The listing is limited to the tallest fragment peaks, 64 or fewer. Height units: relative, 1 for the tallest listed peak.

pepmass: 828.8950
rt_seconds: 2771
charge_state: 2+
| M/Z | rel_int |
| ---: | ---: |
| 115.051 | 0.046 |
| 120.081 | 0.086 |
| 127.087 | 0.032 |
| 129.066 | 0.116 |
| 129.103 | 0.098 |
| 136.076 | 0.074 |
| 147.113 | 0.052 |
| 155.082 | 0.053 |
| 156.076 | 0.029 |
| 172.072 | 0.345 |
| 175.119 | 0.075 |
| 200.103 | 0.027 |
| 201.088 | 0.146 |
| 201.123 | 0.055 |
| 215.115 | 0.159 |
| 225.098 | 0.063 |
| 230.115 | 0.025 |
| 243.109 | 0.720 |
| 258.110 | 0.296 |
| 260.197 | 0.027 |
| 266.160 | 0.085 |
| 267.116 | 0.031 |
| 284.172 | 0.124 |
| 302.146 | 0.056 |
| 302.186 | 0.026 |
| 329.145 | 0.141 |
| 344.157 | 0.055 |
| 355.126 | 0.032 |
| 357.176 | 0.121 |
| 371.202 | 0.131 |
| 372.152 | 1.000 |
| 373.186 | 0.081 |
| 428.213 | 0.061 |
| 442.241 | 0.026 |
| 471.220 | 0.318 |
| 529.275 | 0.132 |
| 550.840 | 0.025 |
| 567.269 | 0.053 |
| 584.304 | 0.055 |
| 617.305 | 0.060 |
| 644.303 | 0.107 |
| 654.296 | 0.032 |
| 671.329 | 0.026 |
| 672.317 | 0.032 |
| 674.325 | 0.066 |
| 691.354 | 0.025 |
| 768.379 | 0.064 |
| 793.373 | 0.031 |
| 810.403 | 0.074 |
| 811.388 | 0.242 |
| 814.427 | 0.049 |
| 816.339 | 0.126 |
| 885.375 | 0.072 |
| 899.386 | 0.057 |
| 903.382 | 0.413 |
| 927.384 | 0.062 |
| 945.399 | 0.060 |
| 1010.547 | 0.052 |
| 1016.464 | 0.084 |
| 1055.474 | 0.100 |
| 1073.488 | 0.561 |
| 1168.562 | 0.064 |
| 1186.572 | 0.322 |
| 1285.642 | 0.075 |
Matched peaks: 147.113 = y1+ +K; 284.172 = y2+ +H; 371.202 = y3+ +S; 442.241 = y4+ +A; 529.275 = y5+ +S; 644.303 = y6+ +D; 903.382 = y9+ +SGD; 1016.464 = y10+ +I; 1073.488 = y11+ +G; 1186.572 = y12+ +I; 1285.642 = y13+ +V; 115.051 = b1+ +(+43.01)-A; 172.072 = b2+ +G; 243.109 = b3+ +A; 372.152 = b4+ +E; 471.220 = b5+ +V; 584.304 = b6+ +I; 129.103 = y1-H2O+; 266.160 = y2-H2O+; 885.375 = y9-H2O+; 1055.474 = y11-H2O+; 1168.562 = y12-H2O+; 225.098 = b3-H2O+; 215.115 = a3+; 344.157 = a4+; 129.066 = int GA; 201.088 = int AE; 201.123 = int IS; 258.110 = int GAE; 357.176 = int GAEV
Matches:
- (+43.01)-AGAEVIGISGDDSASHK	0.85
Modifications: carbamylation on the N-terminus
Theoretical neutral mass: 1655.7751 Da
Error: +0.2 ppm
Bonds covered: 14 of 16

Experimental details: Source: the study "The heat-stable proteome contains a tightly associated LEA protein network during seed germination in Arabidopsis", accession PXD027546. Organism(s): Arabidopsis thaliana. Sample details: strain: Col-0; genotype: wild type; extract: heat-stable protein fraction. Proteolysis: trypsin. Run on Q Exactive HF, fragmented with HCD.